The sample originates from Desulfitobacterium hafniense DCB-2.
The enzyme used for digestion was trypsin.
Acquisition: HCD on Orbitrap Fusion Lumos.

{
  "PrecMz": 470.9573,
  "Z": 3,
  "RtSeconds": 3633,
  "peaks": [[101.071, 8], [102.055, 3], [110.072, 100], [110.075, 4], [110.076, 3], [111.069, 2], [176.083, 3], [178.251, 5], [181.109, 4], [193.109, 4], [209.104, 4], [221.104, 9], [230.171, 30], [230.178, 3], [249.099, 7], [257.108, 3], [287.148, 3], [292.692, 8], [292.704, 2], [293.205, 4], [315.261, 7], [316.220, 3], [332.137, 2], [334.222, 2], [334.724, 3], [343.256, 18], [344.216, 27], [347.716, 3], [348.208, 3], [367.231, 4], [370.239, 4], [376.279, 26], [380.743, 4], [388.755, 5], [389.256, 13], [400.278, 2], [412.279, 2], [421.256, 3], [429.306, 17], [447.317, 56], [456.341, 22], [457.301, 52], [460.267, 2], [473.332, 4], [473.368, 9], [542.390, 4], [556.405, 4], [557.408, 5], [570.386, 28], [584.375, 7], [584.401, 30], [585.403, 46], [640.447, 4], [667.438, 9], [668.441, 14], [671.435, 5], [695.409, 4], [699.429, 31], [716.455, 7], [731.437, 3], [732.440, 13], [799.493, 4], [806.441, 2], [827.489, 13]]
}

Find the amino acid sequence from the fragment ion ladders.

The neutral mass calculated from the precursor m/z 470.9573 and charge 3+ is 1409.850 Da.

The y series goes from the C-terminus, and its starting value is water plus a proton (19.018):
y1 376.279: +357.261 = K(+229.16)
y2 447.317: +71.038 = A
y3 584.375: +137.058 = H
Intact peptide (MH+) less the final y ion: 826.48 = a gap, not read here

The b series goes from the N-terminus, and its starting value is a proton (1.007):
b1 344.216: +343.209 = N with the terminal +229.16
b2 457.301: +113.085 = L/I
b3 570.386: +113.085 = L/I
b4 699.429: +129.043 = E
b5 827.489: +128.060 = Q
Whole peptide (MH+, less water) minus the last b ion: 565.36 = a gap, not read here

This spectrum was matched to [TMT6plex]-NIIEQHAK[TMT6plex], which has a computed mass of 1409.840 Da. Telling L from I takes more than these masses.

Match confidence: very high, 99%
Identified fragments: 376.279 (y1 +K[TMT6plex]), 447.317 (y2 +A), 584.375 (y3 +H), 292.692 (y3²⁺), 344.216 (b1 +[TMT6plex]-N), 457.301 (b2 +I), 570.386 (b3 +I), 699.429 (b4 +E), 827.489 (b5 +Q), 695.409 (y4-NH3), 348.208 (y4-NH3²⁺), 316.220 (a1), 429.306 (a2), 542.390 (a3), 671.435 (a4), 799.493 (a5), 181.109 (internal HA-CO), 209.104 (internal HA), 101.071 (imm. Q), 102.055 (imm. E), 110.072 (imm. H), 230.171 (tag ion)